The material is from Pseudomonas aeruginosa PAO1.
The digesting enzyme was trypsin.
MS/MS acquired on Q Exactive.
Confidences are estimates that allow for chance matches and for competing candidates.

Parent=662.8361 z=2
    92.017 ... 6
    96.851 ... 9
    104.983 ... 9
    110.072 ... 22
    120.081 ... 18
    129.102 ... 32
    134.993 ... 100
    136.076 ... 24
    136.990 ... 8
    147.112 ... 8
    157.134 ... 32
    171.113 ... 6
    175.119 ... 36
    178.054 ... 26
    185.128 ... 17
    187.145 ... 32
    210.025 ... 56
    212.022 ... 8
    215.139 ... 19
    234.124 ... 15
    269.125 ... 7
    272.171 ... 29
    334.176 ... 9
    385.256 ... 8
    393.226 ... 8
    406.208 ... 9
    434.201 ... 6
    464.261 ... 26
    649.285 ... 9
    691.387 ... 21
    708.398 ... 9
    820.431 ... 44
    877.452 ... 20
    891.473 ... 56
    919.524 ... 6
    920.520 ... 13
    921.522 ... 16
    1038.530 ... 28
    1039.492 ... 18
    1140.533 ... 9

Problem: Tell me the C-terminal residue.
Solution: R (arginine).

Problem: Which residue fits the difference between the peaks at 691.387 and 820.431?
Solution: The difference is 129.044, which corresponds to glutamate (E), residue mass 129.043.

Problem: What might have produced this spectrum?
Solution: ATNFAENIAFAR
Chance of being right: 99%

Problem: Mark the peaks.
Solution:
m/z 120.081: imm(F)
m/z 175.119: y1
m/z 269.125: b3-H2O
m/z 393.226: y3
m/z 406.208: a4
m/z 434.201: b4
m/z 464.261: y4
m/z 691.387: y6
m/z 820.431: y7
m/z 891.473: y8
m/z 1038.530: y9

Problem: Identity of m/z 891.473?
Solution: m/z 891.473 is identified as y8, representing the last 8 residues (AENIAFAR), charge 1+.

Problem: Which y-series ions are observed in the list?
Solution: y1, y3, y4, y6, y7, y8 and y9.

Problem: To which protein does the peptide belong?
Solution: DUF218 domain-containing protein (PA2066, Q9I249), residues 95 to 106.